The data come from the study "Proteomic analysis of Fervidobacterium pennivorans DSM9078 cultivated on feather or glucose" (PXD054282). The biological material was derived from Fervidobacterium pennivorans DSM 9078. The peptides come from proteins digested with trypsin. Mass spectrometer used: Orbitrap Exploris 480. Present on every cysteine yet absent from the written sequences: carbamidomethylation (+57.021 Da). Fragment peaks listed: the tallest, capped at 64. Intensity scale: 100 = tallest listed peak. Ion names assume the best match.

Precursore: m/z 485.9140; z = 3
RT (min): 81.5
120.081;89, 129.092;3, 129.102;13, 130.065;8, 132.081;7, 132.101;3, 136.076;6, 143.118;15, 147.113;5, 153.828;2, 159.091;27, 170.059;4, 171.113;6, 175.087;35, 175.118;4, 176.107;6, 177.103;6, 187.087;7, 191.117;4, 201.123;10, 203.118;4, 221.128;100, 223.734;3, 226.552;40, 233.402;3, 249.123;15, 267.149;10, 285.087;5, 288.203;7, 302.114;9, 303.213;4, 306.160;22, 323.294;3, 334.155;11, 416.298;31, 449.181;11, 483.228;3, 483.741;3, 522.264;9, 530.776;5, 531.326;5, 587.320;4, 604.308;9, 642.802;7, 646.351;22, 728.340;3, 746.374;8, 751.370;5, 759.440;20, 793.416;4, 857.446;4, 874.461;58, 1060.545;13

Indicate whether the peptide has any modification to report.
No, there is none to report.

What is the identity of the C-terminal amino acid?
Lysine (K).

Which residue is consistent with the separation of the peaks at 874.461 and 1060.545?
Between the peaks lies a gap of 186.084, matching tryptophan (W), for which the residue mass is 186.079.

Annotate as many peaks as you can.
y1 147.11, y2 303.21, y3 416.30, y4 531.33, y5 646.35, y6 759.44, y7 874.46, y8 1060.55, y8 2+ 530.78, y9 2+ 604.31, b2 249.12, y1-H2O 129.10, y7-NH3 857.45, y8-NH3 2+ 522.26, a2 221.13, int(WD) 302.11, int(FW-CO) 306.16, int(FW) 334.16, int(FWD) 449.18, F immonium 120.08, W immonium 159.09

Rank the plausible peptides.
TFFWDIDDIRK [0.99]

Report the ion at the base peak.
The ion a2 gives the peak at m/z 221.128; it corresponds to the first 2 residues (TF), charge 1+, minus CO.

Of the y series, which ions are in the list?
y1, y2, y3, y4, y5, y6, y7, y8 and y9.

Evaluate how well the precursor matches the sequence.
Since the calculated m/z is 485.9137, the error works out to +0.5 ppm.